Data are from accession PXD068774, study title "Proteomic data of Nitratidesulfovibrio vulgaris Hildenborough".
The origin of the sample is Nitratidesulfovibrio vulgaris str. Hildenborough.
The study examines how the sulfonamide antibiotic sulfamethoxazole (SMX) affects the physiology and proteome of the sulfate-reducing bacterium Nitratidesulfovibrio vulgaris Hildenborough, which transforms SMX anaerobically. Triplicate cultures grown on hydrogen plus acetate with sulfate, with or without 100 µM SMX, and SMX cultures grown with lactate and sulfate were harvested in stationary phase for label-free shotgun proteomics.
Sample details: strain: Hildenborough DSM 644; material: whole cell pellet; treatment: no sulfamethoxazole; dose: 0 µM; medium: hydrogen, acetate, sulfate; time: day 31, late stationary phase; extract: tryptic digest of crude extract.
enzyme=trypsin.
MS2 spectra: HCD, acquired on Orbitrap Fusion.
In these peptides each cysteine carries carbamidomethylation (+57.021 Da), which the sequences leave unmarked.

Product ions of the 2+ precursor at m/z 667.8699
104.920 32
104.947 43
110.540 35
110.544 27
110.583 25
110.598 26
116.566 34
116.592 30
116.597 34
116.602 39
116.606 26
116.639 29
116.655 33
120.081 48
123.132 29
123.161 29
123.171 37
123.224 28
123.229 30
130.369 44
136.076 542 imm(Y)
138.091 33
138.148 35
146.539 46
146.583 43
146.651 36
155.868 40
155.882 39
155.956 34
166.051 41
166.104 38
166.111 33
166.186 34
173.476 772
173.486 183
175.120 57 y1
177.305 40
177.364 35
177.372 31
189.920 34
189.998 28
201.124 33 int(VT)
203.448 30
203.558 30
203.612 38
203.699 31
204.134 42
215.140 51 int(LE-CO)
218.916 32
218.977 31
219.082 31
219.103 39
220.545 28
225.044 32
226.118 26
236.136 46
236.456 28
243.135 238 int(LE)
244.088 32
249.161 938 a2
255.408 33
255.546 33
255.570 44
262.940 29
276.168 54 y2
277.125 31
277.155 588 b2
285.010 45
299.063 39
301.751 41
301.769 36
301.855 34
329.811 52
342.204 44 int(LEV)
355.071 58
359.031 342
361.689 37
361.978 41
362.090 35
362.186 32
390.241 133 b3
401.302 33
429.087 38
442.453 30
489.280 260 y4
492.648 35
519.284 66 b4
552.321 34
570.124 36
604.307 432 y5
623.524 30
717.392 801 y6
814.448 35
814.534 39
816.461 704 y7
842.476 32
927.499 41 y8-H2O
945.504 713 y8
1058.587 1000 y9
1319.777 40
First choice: YLLEVLDNVTR (0.99)
Theoretical neutral mass: 1333.7242 Da | Precursor error: +0.8 ppm | Share of listed intensity explained: 62% | Bond coverage: 8 of 10 | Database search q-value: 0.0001 | Order not shown by the fragments: Y1-L2, N8-V9